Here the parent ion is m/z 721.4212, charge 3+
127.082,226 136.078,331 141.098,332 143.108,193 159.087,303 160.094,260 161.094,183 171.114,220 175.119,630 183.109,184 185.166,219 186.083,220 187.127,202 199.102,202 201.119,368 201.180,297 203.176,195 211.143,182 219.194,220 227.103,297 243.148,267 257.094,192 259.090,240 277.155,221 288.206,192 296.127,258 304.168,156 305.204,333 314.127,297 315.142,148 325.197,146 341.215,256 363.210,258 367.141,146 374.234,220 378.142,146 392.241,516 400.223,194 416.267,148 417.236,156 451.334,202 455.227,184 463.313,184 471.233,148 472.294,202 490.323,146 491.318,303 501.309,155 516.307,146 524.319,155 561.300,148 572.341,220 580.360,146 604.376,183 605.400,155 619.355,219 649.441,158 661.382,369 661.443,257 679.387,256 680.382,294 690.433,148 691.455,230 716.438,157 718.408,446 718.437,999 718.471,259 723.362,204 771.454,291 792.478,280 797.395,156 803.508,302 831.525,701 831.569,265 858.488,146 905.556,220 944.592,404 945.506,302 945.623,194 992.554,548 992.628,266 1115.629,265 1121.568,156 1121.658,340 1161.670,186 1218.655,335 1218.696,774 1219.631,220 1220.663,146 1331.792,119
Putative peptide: (+304.21)-SVLGGLLPESLLYVLER
Match probability: 99%
Modified residues: an iTRAQ 8-plex tag on the N-terminus
Chemical formula: C93[13C]7H168N23[15N]O28
Explained intensity: 24%
Backbone bonds with an ion: 9 of 16
Precursor neutral mass: 2161.242 Da
Order not shown by the fragments: L3-G5, P8-S10, V14-E16
Fragment annotation:
ion	m/z
Imm-Y	136.08
y1	175.12
LGGL internal	341.22
b1	392.24
y3-NH3	400.22
a2	463.31
b2	491.32
y4	516.31
y5	679.39
b5	718.44
b6	831.53
y7	905.56
b7	944.59
y10	1218.66

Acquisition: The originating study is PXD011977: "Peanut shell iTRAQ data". The analysed material came from Arachis hypogaea. Sample details: run type: fraction series; material: shell; extract: high-pH reversed-phase peptide fraction; itraq channels: mixed treatment conditions. The sample was digested using trypsin. Note that the instrument was TripleTOF 5600.